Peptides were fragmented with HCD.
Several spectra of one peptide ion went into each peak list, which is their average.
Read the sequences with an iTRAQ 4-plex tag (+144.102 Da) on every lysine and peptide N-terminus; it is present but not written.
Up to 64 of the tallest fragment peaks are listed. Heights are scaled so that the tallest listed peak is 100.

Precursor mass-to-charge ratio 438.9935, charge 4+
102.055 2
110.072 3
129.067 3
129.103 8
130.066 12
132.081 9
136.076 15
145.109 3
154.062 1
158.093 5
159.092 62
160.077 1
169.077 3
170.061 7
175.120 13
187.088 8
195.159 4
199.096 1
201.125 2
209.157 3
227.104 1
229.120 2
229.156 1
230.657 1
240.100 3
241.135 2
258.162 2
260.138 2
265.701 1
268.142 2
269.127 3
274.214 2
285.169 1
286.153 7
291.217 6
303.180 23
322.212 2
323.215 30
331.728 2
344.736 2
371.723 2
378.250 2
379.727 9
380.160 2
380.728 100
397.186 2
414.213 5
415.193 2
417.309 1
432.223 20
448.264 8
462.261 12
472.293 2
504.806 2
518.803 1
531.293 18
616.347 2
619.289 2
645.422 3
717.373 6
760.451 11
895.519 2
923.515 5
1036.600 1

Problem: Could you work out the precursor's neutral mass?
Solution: 1751.945 Da, where the mass equals 4 times (m/z − 1.00728).

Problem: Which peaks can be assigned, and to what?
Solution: 102.06 is imm E, 136.08 is imm Y, 145.11 is whole tag, 158.09 is y1-NH3, 159.09 is imm W, 175.12 is y1, 201.13 is int. ID-CO, 209.16 is b1^2+, 229.12 is int. ID, 265.70 is b2^2+, 285.17 is y2-H2O, 286.15 is y2-NH3, 303.18 is y2, 323.22 is b3^2+, 371.72 is b4-H2O^2+, 380.73 is b4^2+, 414.21 is y3-H2O, 415.19 is y3-NH3, 417.31 is b1, 432.22 is y3, 462.26 is b5^2+, 518.80 is b6^2+, 531.29 is y4, 645.42 is b3, 717.37 is y5, 760.45 is b4, 895.52 is a5, 923.52 is b5, 1036.60 is b6

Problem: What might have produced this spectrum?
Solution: KIDDYLWVEQR (99%)

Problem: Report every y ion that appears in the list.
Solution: y1, y2, y3, y4 and y5.

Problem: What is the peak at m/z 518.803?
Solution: m/z 518.803 is due to b6^2+, that is, the first 6 residues (KIDDYL), charge 2+.